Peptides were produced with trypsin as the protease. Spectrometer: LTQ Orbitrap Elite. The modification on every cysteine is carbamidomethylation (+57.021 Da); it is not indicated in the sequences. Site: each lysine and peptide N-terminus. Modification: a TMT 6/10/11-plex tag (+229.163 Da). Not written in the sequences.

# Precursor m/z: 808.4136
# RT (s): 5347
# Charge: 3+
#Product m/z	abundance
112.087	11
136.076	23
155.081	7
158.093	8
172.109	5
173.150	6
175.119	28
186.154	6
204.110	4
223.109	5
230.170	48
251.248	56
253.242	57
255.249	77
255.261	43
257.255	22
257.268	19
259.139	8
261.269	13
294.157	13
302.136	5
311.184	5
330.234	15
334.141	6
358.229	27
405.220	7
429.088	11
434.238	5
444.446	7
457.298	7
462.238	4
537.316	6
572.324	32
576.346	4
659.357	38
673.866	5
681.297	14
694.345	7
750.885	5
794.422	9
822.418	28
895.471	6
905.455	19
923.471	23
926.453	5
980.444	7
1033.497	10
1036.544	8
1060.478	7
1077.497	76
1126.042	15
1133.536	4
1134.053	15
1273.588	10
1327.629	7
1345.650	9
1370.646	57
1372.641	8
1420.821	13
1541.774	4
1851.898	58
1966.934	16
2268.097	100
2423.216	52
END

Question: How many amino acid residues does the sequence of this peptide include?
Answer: The peptide has 20 residues.

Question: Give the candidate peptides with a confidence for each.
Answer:
#1 QVDSYTLPGRPGIESCSATR	very strong

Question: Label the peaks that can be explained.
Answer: 175.119 y(1)+ | 434.238 y(4)+ | 681.297 y(6)+ | 980.444 y(9)+ | 1077.497 y(10)+ | 694.345 y(13)++ | 750.885 y(14)++ | 1851.898 y(17)+ | 926.453 y(17)++ | 1966.934 y(18)+ | 1033.497 y(19)++ | 358.229 b(1)+ | 457.298 b(2)+ | 572.324 b(3)+ | 659.357 b(4)+ | 822.418 b(5)+ | 923.471 b(6)+ | 1036.544 b(7)+ | 673.866 b(10)++ | 158.093 y(1)-NH3+ | 259.139 y(2)-NH3+ | 1060.478 y(10)-NH3+ | 1273.588 y(12)-NH3+ | 1370.646 y(13)-NH3+ | 905.455 b(6)-H2O+ | 330.234 a(1)+ | 794.422 a(5)+ | 895.471 a(6)+ | 2423.216 p+ | 155.081 internal PG | 302.136 internal VDS | 311.184 internal PGR | 112.087 immonium R-NH3 | 136.076 immonium Y | 230.170 tag ion

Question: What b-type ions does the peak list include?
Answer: b1, b2, b3, b4, b5, b6, b7 and b10.

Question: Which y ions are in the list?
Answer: y1, y4, y6, y9, y10, y13, y14, y17, y18 and y19.

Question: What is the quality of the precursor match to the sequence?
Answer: m/z calculated: 808.4111. Resulting error: +3.1 ppm.